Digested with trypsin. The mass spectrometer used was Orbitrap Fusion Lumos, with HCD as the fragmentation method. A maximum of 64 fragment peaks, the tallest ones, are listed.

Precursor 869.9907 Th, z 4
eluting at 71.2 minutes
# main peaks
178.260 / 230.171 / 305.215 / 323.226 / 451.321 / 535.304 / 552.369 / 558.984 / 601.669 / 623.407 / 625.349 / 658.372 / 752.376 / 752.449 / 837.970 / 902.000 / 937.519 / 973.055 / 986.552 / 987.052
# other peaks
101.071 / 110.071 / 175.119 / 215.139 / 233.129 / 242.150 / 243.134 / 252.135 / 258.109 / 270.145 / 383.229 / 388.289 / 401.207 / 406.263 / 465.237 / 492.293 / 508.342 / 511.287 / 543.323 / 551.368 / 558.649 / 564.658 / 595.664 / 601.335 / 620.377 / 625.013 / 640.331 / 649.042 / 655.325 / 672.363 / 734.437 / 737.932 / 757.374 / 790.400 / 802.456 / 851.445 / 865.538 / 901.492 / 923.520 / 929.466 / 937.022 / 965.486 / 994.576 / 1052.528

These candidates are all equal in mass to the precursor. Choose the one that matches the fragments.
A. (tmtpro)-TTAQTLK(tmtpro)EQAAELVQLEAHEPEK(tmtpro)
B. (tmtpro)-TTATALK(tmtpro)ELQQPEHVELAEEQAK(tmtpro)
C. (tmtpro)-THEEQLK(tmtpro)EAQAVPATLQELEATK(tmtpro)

C. Match counts for b and y ions: 2 for A, 2 for B and 24 for C.

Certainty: 99%
What each peak is:
101.07,imm Q
110.07,imm H
215.14,TL internal
242.15,QL internal
243.13,EL internal
252.14,PAT-H2O internal
258.11,EQ internal
270.15,PAT internal
305.22,cleaved tag
383.23,PATL internal
401.21,b4++
406.26,b1+
451.32,y1+
465.24,b5++
492.29,b7+++
511.29,PATLQ internal
535.30,b8+++
543.32,b2+
552.37,y2+
558.98,b9+++
601.67,b10+++
623.41,y3+
625.35,b11+++
640.33,PATLQE internal
658.37,b12+++
672.36,b3+
734.44,y4-H2O+
737.93,b7++
752.45,y4+
802.46,b8++
837.97,b9++
865.54,y5+
902.00,b10++
929.47,b5+
937.52,b11++
987.05,b12++
994.58,y6+